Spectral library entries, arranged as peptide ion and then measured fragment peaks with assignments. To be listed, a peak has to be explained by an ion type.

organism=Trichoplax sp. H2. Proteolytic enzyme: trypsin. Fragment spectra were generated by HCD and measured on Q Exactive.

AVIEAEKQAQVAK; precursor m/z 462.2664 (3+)
101.071 4 Imm-Q
102.055 5 Imm-E
129.102 64 y1-H2O
130.086 14 y1-NH3
143.118 100 a2
147.113 22 y1
171.112 31 b2
200.139 11 y2-H2O
201.123 5 y2-NH3
215.139 21 IE-CO internal
218.149 17 y2
243.133 24 IE internal
314.172 5 y6-NH3^2+
317.219 3 y3
386.737 4 y7^2+
486.774 19 y9^2+
516.311 3 y5
542.290 5 y10-H2O^2+
551.296 23 y10^2+
607.840 23 y11^2+
644.372 10 y6
772.463 4 y7
972.542 5 y9
1101.598 3 y10
Match probability: 99%